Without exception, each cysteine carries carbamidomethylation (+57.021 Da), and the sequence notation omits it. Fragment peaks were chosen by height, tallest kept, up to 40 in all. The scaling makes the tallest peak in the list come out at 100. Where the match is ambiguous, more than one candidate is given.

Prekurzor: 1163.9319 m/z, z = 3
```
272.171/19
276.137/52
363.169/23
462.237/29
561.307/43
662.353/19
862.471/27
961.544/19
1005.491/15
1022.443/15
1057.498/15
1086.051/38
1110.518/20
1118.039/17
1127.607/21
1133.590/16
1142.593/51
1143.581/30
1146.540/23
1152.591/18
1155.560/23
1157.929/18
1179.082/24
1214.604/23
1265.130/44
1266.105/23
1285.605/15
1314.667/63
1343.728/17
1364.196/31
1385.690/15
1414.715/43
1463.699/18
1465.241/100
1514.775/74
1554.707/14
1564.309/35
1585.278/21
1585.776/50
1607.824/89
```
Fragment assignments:
- y10, 1127.607
- y20²⁺, 1086.051
- y22²⁺ +AD, 1179.082
- y23²⁺ +A, 1214.604
- y24²⁺ +T, 1265.130
- y25²⁺ +V, 1314.667
- y26²⁺ +V, 1364.196
- y27²⁺ +T, 1414.715
- y28²⁺ +T, 1465.241
- y29²⁺ +V, 1514.775
- y30²⁺ +V, 1564.309
- y31²⁺ +S, 1607.824
- b2 +M[Oxidation]K, 276.137
- b3 +S, 363.169
- b4 +V, 462.237
- b5 +V, 561.307
- b6 +T, 662.353
- b8 +TV, 862.471
- b9 +V, 961.544
- b31-NH3²⁺, 1585.776
- precursor-CH4SO³⁺, 1142.593
- precursor-H2O³⁺, 1157.929
Peptide candidates:
- M[Oxidation]KSVVTTVVTAADAAGRFPSQNDLEAVQGNIQR (90%)
Mods: oxidation on M1 | Mass error: +1.6 ppm | Bond coverage: 12 of 32 | Measured neutral mass: 3488.774 Da

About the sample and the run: Conditions of this sample: organism: Synechococcus; treatment: uninfected. The proteins underwent trypsin digestion. Data were collected with HCD fragmentation on Q Exactive.